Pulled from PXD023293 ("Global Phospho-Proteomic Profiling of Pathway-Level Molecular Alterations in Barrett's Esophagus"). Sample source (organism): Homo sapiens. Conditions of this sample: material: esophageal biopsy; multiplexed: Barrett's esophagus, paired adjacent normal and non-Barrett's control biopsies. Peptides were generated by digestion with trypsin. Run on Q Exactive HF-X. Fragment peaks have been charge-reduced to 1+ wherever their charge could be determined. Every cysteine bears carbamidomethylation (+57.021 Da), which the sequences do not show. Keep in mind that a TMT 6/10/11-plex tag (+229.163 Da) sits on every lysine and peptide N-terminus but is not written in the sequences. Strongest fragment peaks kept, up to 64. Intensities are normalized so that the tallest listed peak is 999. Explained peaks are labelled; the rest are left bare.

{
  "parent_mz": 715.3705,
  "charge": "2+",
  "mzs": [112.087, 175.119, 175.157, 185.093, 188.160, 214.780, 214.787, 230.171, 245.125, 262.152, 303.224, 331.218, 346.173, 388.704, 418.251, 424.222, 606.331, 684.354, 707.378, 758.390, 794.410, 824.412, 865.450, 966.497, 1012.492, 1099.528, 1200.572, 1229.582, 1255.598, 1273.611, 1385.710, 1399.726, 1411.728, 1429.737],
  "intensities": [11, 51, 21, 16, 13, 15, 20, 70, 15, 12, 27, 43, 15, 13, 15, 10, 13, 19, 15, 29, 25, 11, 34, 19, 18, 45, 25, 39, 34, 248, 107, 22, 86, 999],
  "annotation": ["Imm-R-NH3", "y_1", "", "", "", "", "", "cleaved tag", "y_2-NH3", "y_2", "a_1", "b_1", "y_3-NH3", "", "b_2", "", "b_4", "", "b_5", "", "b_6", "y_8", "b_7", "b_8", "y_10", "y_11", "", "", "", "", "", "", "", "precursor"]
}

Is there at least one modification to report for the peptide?
No, nothing to report.

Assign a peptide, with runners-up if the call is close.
{"TSSTTSATTTSR": "99%"}

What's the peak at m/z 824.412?
For m/z 824.412, the assignment is y_8: the last 8 residues (TSATTTSR), charge 1+.

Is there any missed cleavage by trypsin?
No.